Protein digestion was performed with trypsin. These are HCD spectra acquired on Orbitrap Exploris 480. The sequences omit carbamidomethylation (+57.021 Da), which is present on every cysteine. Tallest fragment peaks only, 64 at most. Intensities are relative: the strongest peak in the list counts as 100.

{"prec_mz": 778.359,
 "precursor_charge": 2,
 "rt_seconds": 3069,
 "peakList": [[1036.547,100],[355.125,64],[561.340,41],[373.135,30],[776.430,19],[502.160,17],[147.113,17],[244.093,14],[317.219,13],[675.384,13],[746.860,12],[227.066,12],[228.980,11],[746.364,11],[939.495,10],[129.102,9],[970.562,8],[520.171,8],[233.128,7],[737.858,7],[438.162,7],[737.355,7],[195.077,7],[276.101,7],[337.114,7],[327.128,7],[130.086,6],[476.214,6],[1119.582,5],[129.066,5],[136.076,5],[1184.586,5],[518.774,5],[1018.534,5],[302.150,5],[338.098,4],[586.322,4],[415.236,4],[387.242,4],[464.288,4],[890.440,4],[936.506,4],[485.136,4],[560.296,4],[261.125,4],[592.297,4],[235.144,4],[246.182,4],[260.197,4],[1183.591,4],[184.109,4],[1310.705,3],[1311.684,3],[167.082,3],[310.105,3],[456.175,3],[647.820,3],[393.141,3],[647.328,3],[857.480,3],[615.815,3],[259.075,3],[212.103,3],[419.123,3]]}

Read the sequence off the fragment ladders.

The 2+ precursor at m/z 778.359 corresponds to a neutral mass of 1554.703 Da.

The y series goes from the C-terminus, and its starting value is water plus a proton (19.018):
y1 147.113: +128.095 = K
y2 260.197: +113.084 = L/I
y3 317.219: +57.022 = G
y4 464.288: +147.069 = F
y5 561.340: +97.052 = P
y6 675.384: +114.044 = N
y7 776.430: +101.046 = T
y8 939.495: +163.065 = Y
y9 1036.547: +97.052 = P
y10 1183.591: +147.044 = M(+15.99)
Last y ion to whole peptide (MH+): 372.12 = residues not identified by this step

Here is the b series, read from the N-terminus and starting from a proton (1.007):
b(n) 373.135: +372.128 = residues not identified by this step
b(n) 520.171: +147.036 = M(+15.99)

What the steps support is {372.128}M(ox)PYTNPFGLK; they leave the rest open. Mass does not tell L from I, so L stands for either.

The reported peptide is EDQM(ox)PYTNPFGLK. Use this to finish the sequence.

372.128 Da is EDQ, whose residues add up to 372.128.
The whole peptide comes to 1554.702 Da, against 1554.703 measured.

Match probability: 99%
Assigned peaks:
m/z 129.102: y1-H2O+
m/z 130.086: y1-NH3+
m/z 136.076: Y immonium
m/z 147.113: y1+
m/z 184.109: internal NP-CO
m/z 212.103: internal NP
m/z 227.066: b2-H2O+
m/z 233.128: internal PY-CO
m/z 244.093: internal DQ
m/z 260.197: y2+
m/z 261.125: internal PY
m/z 276.101: internal QM(ox)
m/z 302.150: internal PFG
m/z 317.219: y3+
m/z 355.125: b3-H2O+
m/z 373.135: b3+
m/z 415.236: internal PFGL
m/z 456.175: b4-CH4SO+
m/z 464.288: y4+
m/z 476.214: internal PYTN
m/z 502.160: b4-H2O+
m/z 518.774: y9++
m/z 520.171: b4+
m/z 560.296: y10-CH4SO++
m/z 561.340: y5+
m/z 592.297: y10++
m/z 675.384: y6+
m/z 746.364: p-CH4SO++
m/z 746.860: p-CH4SO++ isotope
m/z 776.430: y7+
m/z 939.495: y8+
m/z 1018.534: y9-H2O+
m/z 1036.547: y9+
m/z 1119.582: y10-CH4SO+
m/z 1183.591: y10+
m/z 1184.586: y10+ isotope